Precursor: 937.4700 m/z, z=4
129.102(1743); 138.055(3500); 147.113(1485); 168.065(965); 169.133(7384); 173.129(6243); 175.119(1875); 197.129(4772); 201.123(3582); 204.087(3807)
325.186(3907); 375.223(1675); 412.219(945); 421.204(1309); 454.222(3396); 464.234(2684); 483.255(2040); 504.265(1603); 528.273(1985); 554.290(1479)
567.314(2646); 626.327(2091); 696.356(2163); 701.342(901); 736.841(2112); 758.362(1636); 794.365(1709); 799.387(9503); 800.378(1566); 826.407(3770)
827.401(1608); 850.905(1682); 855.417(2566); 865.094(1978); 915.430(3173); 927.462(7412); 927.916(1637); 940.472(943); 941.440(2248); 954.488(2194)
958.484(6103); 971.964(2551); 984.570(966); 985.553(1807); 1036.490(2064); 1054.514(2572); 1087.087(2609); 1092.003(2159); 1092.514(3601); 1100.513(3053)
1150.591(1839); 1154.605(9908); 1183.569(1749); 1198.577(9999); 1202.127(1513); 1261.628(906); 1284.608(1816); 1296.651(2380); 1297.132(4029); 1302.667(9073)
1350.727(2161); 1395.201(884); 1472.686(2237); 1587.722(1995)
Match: TVSAAAAEKEPVPVPVQEIEIDSTTELDGHQEVEK isolated at M+1, good
PTMs: none
Theoretical neutral mass: 3744.8582 Da
Share of listed intensity explained: 67%
Bonds covered: 22 of 34
Neutral mass: 3745.851 Da (M+1 peak)
Assigned peaks: 147.113 -> y1 | 375.223 -> y3 | 504.265 -> y4 | 826.407 -> y7 | 941.440 -> y8 | 1054.514 -> y9 | 1183.569 -> y10 | 1284.608 -> y11 | 1472.686 -> y13 | 736.841 -> y13²⁺ | 1587.722 -> y14 | 794.365 -> y14²⁺ | 850.905 -> y15²⁺ | 915.430 -> y16²⁺ | 971.964 -> y17²⁺ | 1036.490 -> y18²⁺ | 1100.513 -> y19²⁺ | 1198.577 -> y21²⁺ | 799.387 -> y21³⁺ | 1296.651 -> y23²⁺ | 201.123 -> b2 | 701.342 -> b8 | 958.484 -> b10 | 528.273 -> b11²⁺ | 1154.605 -> b12 | 626.327 -> b13²⁺ | 1350.727 -> b14 | 129.102 -> y1-H2O | 1092.003 -> y19-NH3²⁺ | 412.219 -> b5-H2O | 483.255 -> b6-H2O | 554.290 -> b7-H2O | 940.472 -> b10-H2O | 173.129 -> a2 | 169.133 -> int PV-CO | 197.129 -> int PV | 325.186 -> int PVQ | 567.314 -> int PVQEI | 696.356 -> int PVQEIE | 1092.514 -> y19-NH3²⁺ 13C

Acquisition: The sample under study is from Homo sapiens. enzyme=trypsin. Tandem mass spectra were obtained by HCD.